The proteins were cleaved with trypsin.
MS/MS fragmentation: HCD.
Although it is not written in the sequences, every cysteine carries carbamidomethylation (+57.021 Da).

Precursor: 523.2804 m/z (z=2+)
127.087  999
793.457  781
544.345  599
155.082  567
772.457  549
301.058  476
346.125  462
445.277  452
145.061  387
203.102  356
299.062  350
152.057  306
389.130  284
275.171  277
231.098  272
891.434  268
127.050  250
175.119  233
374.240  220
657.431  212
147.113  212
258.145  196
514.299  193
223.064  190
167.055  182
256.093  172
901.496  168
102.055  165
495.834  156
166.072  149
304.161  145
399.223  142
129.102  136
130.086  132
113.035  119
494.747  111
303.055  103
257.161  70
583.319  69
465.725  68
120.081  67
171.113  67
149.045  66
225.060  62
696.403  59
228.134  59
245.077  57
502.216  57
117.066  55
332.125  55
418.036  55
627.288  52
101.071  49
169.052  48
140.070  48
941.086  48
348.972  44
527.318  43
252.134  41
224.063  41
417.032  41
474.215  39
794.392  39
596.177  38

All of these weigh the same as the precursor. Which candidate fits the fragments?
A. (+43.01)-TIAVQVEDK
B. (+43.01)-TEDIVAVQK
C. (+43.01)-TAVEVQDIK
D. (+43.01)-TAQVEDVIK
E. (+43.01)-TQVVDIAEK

B
Matched b and y ions: 4 for A, 11 for B, 3 for C, 3 for D and 3 for E.

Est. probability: 99%
Assigned peaks:
101.071,imm. Q
102.055,imm. E
117.066,a1
129.102,y1-H2O
130.086,y1-NH3
145.061,b1
147.113,y1
256.093,b2-H2O
257.161,y2-H2O
258.145,y2-NH3
275.171,y2
374.240,y3
389.130,b3
399.223,internal DIVA
445.277,y4
502.216,b4
527.318,y5-NH3
544.345,y5
657.431,y6
772.457,y7
901.496,y8